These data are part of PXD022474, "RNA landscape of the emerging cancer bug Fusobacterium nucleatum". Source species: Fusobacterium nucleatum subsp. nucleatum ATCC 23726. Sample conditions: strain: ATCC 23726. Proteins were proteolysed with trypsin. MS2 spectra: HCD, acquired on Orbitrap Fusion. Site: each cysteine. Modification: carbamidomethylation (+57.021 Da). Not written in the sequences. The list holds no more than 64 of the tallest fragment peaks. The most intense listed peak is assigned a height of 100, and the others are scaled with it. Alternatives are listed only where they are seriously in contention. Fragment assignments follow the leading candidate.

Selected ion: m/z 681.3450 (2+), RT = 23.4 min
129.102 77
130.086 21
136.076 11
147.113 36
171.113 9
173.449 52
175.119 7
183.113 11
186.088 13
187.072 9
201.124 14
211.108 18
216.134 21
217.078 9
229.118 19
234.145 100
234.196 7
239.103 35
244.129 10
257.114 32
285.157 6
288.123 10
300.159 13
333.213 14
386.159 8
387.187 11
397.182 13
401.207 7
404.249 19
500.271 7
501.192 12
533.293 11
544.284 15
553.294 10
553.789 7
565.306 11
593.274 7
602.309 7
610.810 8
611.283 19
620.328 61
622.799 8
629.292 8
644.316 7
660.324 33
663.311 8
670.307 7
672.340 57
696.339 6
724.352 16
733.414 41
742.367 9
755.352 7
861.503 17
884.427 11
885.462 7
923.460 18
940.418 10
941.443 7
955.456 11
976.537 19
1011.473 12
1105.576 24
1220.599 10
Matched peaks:
234.145 → y(2)
129.102 → y(1)-H2O
620.328 → y(6)
672.340 → prec-H2O 2+
733.414 → y(7)
147.113 → y(1)
239.103 → b(2)-H2O
257.114 → b(2)
1105.576 → y(10)
130.086 → y(1)-NH3
216.134 → y(2)-H2O
229.118 → a(2)
976.537 → y(9)
404.249 → y(4)
861.503 → y(8)
724.352 → b(6)-H2O
544.284 → y(10)-H2O 2+
333.213 → y(3)
201.124 → internal IS
1011.473 → b(9)-H2O
501.192 → b(4)
533.293 → y(5)
183.113 → internal IS-H2O
387.187 → internal SEAV
553.294 → y(10) 2+
1220.599 → y(11)
940.418 → b(8)-H2O
244.129 → internal DK
742.367 → b(6)
171.113 → internal AV
610.810 → y(11) 2+
386.159 → b(3)
602.309 → y(6)-H2O
401.207 → internal ISEA
Proposed sequence: (+42.01)-VDEDKISEAVSK
ID confidence: fairly confident, 90%
Other possibilities: -
Elemental formula: C57H96N14O24
Monoisotopic mass: 1360.6722 Da
Error: +2.4 ppm
Bonds covered: 11 of 11
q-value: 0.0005
Source protein: S-adenosylmethionine synthase (metK, Q8RGE5)
Location: 317-328
Species: Fusobacterium nucleatum